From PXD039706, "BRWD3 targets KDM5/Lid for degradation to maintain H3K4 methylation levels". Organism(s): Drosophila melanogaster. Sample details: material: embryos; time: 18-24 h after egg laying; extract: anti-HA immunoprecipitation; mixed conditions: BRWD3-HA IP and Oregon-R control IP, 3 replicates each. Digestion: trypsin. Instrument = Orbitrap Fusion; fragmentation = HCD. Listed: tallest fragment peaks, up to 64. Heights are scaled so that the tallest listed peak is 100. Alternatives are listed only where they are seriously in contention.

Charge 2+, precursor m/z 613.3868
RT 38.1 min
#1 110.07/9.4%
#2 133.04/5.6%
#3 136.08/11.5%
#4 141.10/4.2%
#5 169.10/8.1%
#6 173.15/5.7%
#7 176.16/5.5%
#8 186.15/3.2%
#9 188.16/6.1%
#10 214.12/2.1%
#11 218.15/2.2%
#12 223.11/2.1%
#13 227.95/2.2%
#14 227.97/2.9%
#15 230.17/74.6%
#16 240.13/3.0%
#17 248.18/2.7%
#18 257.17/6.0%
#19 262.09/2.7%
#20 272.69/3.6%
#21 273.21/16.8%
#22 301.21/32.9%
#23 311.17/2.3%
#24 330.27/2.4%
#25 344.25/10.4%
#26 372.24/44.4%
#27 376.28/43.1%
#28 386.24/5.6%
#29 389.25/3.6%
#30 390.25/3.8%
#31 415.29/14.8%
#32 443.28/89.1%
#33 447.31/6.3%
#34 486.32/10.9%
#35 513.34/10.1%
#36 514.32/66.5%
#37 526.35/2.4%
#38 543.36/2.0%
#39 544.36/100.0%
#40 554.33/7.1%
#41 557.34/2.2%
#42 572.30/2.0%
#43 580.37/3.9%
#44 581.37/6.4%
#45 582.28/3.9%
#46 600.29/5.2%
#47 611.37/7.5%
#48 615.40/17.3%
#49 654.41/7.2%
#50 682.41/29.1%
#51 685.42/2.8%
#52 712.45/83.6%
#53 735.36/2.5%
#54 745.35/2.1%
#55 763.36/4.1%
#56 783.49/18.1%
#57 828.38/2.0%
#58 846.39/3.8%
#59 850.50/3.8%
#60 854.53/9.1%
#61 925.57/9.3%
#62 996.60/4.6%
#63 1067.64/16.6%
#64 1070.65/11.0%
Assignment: [+229.1629]-AAAAPAPAK[+229.1629]
Match probability: 99%
PTMs: a TMT 6/10/11-plex tag on the N-terminus and a TMT 6/10/11-plex tag on K9
Molecular formula: C50[13C]8H98N12[15N]2O14
Monoisotopic mass: 1224.7596 Da
Matched intensity: 80%
From protein: Large ribosomal subunit protein eL22 (RpL22, P50887)
Location: 105-113
Measured neutral mass: 1224.759 Da
Labelled peaks:
- y1, 376.28
- y2, 447.31
- y3, 544.36
- y4, 615.40
- y5, 712.45
- y6, 783.49
- y7, 854.53
- y8, 925.57
- b1, 301.21
- b2, 372.24
- b3, 443.28
- b4, 514.32
- b5, 611.37
- b6, 682.41
- b8, 850.50
- y3-H2O, 526.35
- a1, 273.21
- a2, 344.25
- a3, 415.29
- a4, 486.32
- a6, 654.41
- internal AP-CO, 141.10
- internal AP, 169.10
- internal AAA, 214.12
- internal AAP, 240.13
- internal AAAP, 311.17
- whole tag, 230.17